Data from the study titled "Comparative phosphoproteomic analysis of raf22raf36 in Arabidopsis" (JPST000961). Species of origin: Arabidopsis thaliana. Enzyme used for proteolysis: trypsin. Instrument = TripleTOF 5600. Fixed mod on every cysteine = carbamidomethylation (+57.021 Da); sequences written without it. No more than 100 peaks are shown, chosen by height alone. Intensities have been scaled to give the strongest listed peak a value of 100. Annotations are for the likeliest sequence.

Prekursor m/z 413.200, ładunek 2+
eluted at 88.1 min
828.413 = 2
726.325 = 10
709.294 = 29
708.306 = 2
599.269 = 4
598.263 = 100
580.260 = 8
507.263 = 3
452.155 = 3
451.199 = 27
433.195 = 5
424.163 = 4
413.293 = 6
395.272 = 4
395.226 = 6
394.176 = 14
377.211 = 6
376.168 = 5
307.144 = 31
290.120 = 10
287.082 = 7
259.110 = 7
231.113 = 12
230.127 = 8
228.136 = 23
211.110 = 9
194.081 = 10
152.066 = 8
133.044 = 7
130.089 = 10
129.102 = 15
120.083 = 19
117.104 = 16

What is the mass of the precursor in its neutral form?
The value is 824.385 Da, the product of (m/z − 1.00728) and 2.

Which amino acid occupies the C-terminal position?
That is lysine (K).

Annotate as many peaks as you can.
307.14,y2
394.18,y3
451.20,y4
598.26,y5
726.33,y6
228.14,b2
129.10,y1-18
130.09,y1-17
290.12,y2-17
376.17,y3-18
580.26,y5-18
708.31,y6-18
709.29,y6-17
211.11,b2-17
120.08,immonium F
133.04,immonium C(cam)
599.27,y5 M+1

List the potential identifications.
VQFGSCK
Match confidence: 99%
Also possible: n/a

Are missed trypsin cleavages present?
Count: 0.

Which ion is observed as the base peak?
The ion y5 accounts for m/z 598.263: the last 5 residues (FGSCK), charge 1+.